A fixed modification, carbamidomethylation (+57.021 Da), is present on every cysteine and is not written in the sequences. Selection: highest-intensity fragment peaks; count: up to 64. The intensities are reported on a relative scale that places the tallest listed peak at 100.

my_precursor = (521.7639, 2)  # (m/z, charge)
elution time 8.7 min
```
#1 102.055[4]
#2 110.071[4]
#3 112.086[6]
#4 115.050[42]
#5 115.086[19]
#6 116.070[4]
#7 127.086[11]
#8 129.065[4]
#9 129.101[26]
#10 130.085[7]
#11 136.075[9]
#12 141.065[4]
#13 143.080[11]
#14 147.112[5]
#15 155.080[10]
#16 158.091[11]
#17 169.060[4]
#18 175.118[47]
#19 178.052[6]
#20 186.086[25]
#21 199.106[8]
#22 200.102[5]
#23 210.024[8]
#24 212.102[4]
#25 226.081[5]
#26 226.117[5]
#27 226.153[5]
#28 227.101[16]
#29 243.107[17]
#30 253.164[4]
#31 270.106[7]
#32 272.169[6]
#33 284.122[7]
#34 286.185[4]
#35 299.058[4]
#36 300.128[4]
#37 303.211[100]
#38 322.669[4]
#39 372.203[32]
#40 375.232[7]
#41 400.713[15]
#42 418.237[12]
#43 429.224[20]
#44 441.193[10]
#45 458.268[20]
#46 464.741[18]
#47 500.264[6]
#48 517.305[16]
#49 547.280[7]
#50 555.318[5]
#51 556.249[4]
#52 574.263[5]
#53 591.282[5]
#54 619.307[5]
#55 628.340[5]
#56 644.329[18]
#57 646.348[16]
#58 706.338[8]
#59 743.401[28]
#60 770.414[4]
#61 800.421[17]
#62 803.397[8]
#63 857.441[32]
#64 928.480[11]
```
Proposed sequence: [Carbamyl]-AAGGPEVDKR
Reliability: good
Calculated monoisotopic mass: 1041.5203 Da
Backbone bonds with an ion: 9 of 9
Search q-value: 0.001
Assignments:
102.06 → E immonium
112.09 → R-NH3 immonium
115.05 → b1
127.09 → int. GP-CO
129.07 → int. AG
155.08 → int. GP
158.09 → a2
175.12 → y1
186.09 → b2
199.11 → int. PE-CO
212.10 → int. GGP
227.10 → int. PE
243.11 → b3
284.12 → int. GPE
286.19 → y2-NH3
300.13 → b4
303.21 → y2
372.20 → y6^2
400.71 → y7^2
418.24 → y3
429.22 → y8^2
441.19 → int. PEVD
464.74 → y9^2
517.31 → y4
628.34 → y5-H2O
646.35 → y5
743.40 → y6
800.42 → y7
857.44 → y8
928.48 → y9

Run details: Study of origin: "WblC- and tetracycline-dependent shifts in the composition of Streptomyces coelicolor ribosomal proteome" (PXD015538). Derived from Streptomyces coelicolor A3(2). The study tests whether the antibiotic-responsive transcription factor WblC (WhiB7) changes the protein composition of ribosomes during tetracycline stress in Streptomyces coelicolor. 70S ribosome fractions from untreated wild type, tetracycline-treated wild type and tetracycline-treated ΔwblC cells were compared by label-free quantitative proteomics. Experimental condition: strain: A3(2); material: 70S ribosome fraction; genotype: wild type; treatment: untreated. The protein sample was treated with trypsin for digestion. Data were collected with HCD fragmentation on Q Exactive.